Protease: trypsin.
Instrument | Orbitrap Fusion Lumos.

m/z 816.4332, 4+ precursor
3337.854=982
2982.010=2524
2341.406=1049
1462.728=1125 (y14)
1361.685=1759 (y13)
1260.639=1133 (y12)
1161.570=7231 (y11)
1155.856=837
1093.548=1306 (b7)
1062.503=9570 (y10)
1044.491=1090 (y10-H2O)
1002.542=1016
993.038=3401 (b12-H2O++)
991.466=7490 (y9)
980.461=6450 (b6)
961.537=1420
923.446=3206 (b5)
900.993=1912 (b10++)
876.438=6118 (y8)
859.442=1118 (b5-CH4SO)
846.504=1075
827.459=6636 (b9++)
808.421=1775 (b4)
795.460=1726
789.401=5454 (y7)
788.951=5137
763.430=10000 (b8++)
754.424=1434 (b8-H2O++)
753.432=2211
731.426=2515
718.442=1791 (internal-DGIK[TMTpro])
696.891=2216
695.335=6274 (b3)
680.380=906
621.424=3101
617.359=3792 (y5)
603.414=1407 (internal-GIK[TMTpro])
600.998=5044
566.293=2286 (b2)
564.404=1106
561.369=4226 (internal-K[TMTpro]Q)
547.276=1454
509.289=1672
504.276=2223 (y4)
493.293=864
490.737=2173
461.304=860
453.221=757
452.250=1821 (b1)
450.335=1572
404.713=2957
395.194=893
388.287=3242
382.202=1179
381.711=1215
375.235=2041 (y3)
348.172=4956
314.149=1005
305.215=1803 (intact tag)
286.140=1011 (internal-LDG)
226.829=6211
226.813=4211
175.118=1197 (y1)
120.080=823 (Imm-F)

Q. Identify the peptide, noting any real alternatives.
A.
1. [TMTpro]-M[Oxidation]NELDGIK[TMTpro]QFTTVVADSGDIESIR, confident

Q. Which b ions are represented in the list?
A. b1, b2, b3, b4, b5, b6, b7, b8, b9 and b10.

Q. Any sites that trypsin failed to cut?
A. n = 1; after K8.

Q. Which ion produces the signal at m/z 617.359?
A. The peak at m/z 617.359 belongs to y5, i.e. the last 5 residues (IESIR), charge 1+.

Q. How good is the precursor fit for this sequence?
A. Error in ppm: -0.3 (calculated m/z 816.4335).